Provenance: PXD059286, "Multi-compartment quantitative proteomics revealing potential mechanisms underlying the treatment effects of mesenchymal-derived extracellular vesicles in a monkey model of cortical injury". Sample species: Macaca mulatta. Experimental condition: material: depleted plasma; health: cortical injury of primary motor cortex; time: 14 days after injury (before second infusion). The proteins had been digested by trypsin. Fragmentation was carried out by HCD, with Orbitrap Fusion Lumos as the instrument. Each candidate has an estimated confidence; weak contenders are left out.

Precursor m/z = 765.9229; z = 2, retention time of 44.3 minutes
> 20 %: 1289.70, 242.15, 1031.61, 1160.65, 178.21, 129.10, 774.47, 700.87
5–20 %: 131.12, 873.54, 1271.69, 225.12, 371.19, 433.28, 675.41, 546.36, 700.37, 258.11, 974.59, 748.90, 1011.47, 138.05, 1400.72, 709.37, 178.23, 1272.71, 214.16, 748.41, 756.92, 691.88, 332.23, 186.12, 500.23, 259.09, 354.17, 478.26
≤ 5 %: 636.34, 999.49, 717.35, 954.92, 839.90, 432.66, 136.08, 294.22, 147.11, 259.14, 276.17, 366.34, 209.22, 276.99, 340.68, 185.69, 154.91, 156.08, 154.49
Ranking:
- IQEEGTVVELTGKK	99%
Modifications: none
Molecular formula: C66H115N17O24
Monoisotopic mass: 1529.8301 Da
Mass error: +0.8 ppm
Intensity explained: 73%
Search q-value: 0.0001
Neutral mass: 1529.831 Da
Order taken from the database: I1-Q2, G12-K13
Marked peaks:
y12 1289.70
b2 242.15
y10 1031.61
y11 1160.65
y1-H2O 129.10
y7 774.47
y13-NH3 2+ 700.87
y8 873.54
y12-H2O 1271.69
b2-NH3 225.12
b3 371.19
y4 433.28
y6 675.41
y5 546.36
y13-H2O 2+ 700.37
int QE 258.11
y9 974.59
y13-NH3 1400.72
a2 214.16
p-H2O 2+ 756.92
y3 332.23
int GK 186.12
b4 500.23
int EE 259.09
b3-NH3 354.17
y12-H2O 2+ 636.34
y1 147.11